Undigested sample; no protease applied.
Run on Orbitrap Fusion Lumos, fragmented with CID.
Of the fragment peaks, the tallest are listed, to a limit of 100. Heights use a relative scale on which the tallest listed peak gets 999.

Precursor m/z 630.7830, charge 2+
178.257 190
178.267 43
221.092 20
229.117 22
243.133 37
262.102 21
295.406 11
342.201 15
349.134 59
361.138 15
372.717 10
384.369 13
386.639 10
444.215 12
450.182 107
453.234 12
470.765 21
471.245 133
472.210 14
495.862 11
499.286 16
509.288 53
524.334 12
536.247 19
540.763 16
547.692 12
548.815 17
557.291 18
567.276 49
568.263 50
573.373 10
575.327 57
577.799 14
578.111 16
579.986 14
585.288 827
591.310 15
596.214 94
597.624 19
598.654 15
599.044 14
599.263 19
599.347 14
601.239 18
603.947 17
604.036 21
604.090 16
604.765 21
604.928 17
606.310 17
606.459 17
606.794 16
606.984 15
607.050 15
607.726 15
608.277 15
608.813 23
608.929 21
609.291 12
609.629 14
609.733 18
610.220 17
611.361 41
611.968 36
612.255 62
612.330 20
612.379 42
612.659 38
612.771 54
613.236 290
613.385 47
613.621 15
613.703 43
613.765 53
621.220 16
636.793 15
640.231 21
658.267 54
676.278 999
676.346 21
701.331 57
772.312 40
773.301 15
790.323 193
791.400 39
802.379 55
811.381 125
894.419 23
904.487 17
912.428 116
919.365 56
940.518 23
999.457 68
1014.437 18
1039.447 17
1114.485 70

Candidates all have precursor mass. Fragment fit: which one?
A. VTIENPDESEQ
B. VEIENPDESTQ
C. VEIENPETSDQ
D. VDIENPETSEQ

Final answer: C, VEIENPETSDQ. Count of matched b and y ions: 2 for A, 8 for B, 14 for C and 1 for D.

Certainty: firm, 99%
Peak identities: 262.102: y2; 349.134: y3; 450.182: y4; 676.278: y6; 790.323: y7; 919.365: y8; 229.117: b2; 342.201: b3; 471.245: b4; 585.288: b5; 811.381: b7; 912.428: b8; 999.457: b9; 1114.485: b10; 658.267: y6-H2O; 772.312: y7-H2O; 773.301: y7-NH3; 1014.437: y9-H2O; 453.234: b4-H2O; 567.276: b5-H2O; 568.263: b5-NH3; 894.419: b8-H2O; 557.291: a5; 243.133: EI internal